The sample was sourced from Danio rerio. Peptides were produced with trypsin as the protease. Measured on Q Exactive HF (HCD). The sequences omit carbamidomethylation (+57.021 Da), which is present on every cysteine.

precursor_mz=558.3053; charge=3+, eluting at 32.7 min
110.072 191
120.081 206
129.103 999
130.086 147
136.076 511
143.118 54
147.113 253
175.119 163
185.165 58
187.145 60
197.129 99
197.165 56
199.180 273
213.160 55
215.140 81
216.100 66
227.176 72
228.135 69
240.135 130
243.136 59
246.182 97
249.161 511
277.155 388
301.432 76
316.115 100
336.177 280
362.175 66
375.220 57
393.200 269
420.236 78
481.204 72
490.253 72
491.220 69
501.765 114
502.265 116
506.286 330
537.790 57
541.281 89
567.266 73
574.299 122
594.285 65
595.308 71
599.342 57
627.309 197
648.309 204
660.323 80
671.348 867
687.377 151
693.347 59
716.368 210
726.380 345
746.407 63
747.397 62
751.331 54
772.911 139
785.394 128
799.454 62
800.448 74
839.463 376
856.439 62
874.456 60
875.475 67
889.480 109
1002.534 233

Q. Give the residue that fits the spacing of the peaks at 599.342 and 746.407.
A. Subtraction gives 147.065, which matches the residue mass of phenylalanine (F) (147.068).

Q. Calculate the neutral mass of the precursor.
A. It is 1671.894 Da, since (m/z − 1.00728) × 3 gives that value.

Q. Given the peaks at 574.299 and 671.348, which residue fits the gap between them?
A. A difference of 97.049 is observed; it matches proline (P), residue mass 97.053.

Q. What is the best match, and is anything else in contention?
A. KLLEDFQKPGGVGER [0.99]

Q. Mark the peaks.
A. imm F at 120.081, y1+ at 175.119, y7++ at 336.177, y10++ at 537.790, y6+ at 574.299, y11++ at 595.308, b5+ at 599.342, y7+ at 671.348, y13++ at 716.368, b6+ at 746.407, y14++ at 772.911, y8+ at 799.454, b7+ at 874.456

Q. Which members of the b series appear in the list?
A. b5, b6 and b7.

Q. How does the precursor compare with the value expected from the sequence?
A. Theory gives m/z 558.3054; the error is then -0.2 ppm.